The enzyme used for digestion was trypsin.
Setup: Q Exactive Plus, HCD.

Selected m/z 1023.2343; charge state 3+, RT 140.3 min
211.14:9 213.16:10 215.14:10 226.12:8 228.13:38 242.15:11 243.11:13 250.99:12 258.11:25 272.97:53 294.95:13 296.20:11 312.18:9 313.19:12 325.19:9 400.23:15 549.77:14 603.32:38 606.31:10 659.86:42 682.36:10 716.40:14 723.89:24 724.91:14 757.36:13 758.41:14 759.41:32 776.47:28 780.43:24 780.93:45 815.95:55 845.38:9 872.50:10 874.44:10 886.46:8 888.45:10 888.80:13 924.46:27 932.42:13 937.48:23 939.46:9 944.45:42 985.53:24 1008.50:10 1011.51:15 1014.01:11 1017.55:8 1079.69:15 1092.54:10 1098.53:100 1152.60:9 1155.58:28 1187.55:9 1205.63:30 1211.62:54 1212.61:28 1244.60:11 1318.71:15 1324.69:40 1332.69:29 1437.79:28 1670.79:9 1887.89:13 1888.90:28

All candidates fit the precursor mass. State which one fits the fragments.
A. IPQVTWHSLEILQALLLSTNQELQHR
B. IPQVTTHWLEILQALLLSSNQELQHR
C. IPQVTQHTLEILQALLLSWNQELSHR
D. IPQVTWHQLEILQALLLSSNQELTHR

The answer is B. In terms of matched b and y ions, the counts are 4 for A, 19 for B, 2 for C and 2 for D.

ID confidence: 98%
Ions assigned:
- b2, 211.14
- PQ internal, 226.12
- QV internal, 228.13
- LQ internal, 242.15
- NQ internal, 243.11
- QE internal, 258.11
- y2, 312.18
- LQA internal, 313.19
- PQV internal, 325.19
- y9++, 549.77
- b10++, 603.32
- y10++, 606.31
- b11++, 659.86
- y5, 682.36
- b12++, 716.40
- b7-H2O, 759.41
- b13++, 780.43
- b13++ isotope, 780.93
- b14++, 815.95
- b15++, 872.50
- y7, 924.46
- y25+++, 985.53
- y8, 1011.51
- p-NH3+++, 1017.55
- y9, 1098.53
- b10, 1205.63
- y10, 1211.62
- b11, 1318.71
- y11, 1324.69
- y12, 1437.79